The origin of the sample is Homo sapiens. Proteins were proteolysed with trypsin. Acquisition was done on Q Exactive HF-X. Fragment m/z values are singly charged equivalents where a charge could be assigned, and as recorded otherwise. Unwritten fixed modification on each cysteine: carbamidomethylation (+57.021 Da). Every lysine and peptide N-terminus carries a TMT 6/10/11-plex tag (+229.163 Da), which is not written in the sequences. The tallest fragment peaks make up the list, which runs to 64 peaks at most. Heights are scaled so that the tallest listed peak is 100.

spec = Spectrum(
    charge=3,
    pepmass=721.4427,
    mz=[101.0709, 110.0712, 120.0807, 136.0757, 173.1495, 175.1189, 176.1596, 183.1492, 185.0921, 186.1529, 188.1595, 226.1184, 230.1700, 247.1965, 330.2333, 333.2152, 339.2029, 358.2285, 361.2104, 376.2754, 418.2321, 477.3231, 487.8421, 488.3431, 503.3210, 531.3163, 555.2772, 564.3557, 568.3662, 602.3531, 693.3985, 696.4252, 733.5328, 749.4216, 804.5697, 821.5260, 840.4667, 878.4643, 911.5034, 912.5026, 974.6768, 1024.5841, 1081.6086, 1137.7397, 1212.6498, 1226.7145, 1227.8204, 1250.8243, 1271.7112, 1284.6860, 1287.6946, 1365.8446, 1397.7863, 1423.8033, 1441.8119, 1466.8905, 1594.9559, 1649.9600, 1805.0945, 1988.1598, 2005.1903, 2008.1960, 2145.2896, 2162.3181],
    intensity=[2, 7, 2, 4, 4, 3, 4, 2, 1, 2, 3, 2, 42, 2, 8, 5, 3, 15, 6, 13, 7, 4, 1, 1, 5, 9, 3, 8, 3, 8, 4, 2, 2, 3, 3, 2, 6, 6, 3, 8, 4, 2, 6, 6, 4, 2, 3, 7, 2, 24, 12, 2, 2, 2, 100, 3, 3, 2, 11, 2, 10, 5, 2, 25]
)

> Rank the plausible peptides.
  QPLQTDIYGLAKK, 99%

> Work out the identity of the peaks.
376.2754 [y1+], 733.5328 [y2+], 804.5697 [y3+], 974.6768 [y5+], 487.8421 [y5++], 1137.7397 [y6+], 1250.8243 [y7+], 1365.8446 [y8+], 1466.8905 [y9+], 1594.9559 [y10+], 1805.0945 [y12+], 358.2285 [b1+], 568.3662 [b3+], 696.4252 [b4+], 912.5026 [b6+], 330.2333 [a1+], 2162.3181 [prec+], 339.2029 [internal-PLQ], 555.2772 [internal-PLQTD], 101.0709 [immonium Q], 136.0757 [immonium Y], 230.1700 [cleaved tag], 488.3431 [y5++ iso1]

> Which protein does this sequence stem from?
Ceramide synthase 3 (CERS3, Q8IU89), residues 93 to 105.